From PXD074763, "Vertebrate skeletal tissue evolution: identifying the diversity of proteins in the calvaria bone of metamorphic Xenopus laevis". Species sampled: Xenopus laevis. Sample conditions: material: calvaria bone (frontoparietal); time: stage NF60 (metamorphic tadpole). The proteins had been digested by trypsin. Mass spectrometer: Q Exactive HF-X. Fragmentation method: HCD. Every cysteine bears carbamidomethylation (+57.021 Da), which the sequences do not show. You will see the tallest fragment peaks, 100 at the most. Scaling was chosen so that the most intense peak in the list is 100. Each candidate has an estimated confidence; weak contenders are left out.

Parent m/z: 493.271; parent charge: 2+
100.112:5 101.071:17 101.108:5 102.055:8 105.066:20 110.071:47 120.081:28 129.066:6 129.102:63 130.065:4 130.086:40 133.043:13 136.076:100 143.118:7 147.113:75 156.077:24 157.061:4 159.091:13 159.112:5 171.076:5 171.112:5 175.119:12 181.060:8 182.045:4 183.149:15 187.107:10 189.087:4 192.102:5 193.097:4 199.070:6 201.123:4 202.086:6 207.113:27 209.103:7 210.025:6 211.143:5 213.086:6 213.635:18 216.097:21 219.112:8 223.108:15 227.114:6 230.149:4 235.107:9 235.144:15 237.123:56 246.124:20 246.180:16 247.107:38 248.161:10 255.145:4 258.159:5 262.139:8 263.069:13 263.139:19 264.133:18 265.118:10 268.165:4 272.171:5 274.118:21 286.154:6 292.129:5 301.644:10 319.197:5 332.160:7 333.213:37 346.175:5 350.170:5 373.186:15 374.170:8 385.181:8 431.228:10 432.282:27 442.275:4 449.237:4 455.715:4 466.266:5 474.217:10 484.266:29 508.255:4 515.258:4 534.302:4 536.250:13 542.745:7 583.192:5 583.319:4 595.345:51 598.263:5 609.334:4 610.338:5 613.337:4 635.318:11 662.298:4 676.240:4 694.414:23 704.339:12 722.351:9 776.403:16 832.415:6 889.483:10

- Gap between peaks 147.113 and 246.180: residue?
  With a residue mass of 99.068, valine (V) matches the gap of 99.067.

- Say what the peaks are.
  136.076 (Y immonium), 147.113 (y1), 129.102 (y1-H2O), 595.345 (y5), 130.086 (y1-NH3), 333.213 (y3), 484.266 (precursor-H2O 2+), 432.282 (y4), 694.414 (y6), 274.118 (b2-H2O), 264.133 (a2), 101.071 (a1), 246.180 (y2), 373.186 (b3-H2O), 536.250 (b4-H2O), 635.318 (b5-H2O), 722.351 (b6-H2O), 374.170 (b3-NH3), 332.160 (YVS-H2O internal), 292.129 (b2), 350.170 (YVS internal), 101.108 (K immonium), 449.237 (VYVS internal)

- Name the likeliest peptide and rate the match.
  QYVYVSVK
Probability: 0.99
Other candidates: none

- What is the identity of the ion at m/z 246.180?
  The peak at m/z 246.180 is assigned to y2, which represents the last 2 residues (VK), charge 1+.

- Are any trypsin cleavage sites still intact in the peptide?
  Missed cleavages: none.

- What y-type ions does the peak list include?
  y1, y2, y3, y4, y5 and y6.